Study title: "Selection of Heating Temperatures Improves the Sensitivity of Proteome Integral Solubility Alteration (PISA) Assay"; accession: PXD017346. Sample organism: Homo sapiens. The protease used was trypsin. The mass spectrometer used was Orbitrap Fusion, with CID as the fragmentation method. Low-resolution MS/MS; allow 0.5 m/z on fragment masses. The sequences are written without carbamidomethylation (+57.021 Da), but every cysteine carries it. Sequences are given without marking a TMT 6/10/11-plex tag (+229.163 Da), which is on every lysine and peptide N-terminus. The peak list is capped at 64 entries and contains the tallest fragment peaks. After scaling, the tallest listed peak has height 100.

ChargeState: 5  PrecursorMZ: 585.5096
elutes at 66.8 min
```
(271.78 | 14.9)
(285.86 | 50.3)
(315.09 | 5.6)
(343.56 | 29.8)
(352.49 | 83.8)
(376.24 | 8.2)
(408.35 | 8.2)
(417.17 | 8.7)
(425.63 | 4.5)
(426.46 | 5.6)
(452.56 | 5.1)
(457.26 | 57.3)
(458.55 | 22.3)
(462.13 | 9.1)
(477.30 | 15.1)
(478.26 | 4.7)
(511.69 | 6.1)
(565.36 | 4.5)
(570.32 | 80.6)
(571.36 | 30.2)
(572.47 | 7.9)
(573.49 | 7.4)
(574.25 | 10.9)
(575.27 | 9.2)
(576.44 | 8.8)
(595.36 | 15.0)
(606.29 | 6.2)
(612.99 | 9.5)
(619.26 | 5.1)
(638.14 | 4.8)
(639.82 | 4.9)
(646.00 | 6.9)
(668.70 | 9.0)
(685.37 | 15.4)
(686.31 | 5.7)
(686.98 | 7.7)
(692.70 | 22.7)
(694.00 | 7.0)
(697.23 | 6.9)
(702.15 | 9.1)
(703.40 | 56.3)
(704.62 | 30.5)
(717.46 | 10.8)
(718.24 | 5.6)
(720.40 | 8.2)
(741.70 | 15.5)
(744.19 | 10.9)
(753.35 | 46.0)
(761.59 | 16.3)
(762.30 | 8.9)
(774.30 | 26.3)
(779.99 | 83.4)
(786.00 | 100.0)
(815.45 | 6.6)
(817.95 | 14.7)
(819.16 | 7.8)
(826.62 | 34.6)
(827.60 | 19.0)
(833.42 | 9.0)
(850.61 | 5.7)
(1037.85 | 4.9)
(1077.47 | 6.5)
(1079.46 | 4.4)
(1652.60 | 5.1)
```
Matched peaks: [(352.49, "y4 2+"), (570.32, "b3"), (457.26, "b2"), (703.40, "y4"), (285.86, "b3 2+"), (571.36, "b3 M+1"), (761.59, "y11 2+"), (685.37, "y4-H2O"), (477.30, "y2"), (817.95, "y12 2+"), (702.15, "b10 2+"), (833.42, "y5-NH3"), (376.24, "y1"), (697.23, "y10 2+"), (606.29, "y3"), (850.61, "y5"), (1037.85, "b16 2+"), (478.26, "y2 M+1"), (425.63, "y5 2+")]
First choice: NLIPFDQMTIEDLNEAFPETK - almost certain, 99%
Mods: only the fixed ones
Theoretical neutral mass: 2922.5091 Da
Precursor error: +0.9 ppm
Share of listed intensity explained: 41%
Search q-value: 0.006
Measured neutral mass: 2922.512 Da